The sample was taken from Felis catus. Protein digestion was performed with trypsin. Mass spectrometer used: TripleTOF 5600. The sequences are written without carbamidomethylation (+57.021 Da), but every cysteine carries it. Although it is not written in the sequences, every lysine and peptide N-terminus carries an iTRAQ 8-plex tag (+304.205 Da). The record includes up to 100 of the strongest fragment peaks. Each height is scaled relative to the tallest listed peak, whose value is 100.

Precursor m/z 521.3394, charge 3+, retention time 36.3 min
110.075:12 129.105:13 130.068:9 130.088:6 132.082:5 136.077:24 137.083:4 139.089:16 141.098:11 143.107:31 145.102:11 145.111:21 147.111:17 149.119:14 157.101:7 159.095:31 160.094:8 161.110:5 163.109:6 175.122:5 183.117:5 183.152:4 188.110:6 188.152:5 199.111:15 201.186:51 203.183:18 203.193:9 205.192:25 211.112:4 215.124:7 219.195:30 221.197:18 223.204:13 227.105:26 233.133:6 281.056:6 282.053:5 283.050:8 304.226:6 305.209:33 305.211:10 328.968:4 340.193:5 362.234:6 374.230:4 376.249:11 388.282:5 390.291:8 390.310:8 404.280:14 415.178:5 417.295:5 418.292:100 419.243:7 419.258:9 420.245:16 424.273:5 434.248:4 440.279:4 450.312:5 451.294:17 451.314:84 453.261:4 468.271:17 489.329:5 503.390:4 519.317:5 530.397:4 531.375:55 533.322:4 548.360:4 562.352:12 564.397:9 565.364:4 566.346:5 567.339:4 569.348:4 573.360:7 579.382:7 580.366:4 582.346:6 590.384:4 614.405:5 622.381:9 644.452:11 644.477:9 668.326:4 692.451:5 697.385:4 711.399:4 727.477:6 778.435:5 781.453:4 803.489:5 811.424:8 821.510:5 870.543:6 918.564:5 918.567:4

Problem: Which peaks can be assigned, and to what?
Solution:
y1 451.31
y2 579.38
y3 692.45
y4 821.51
y5 918.56
b1 418.29
b2 531.38
b3 644.48
b5 870.54
y2-NH3 562.35
y4-H2O 803.49
a1 390.29
a2 503.39
cleaved tag 305.21

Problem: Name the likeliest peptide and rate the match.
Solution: IIIPEIQK (confident)

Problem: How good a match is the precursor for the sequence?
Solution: Computed m/z 521.3428, giving -6.4 ppm error.

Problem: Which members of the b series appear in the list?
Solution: b1, b2, b3 and b5.

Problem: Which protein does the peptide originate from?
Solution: Exportin-2 (CSE1L, A0ABI7ZRW1), residues 854 to 861.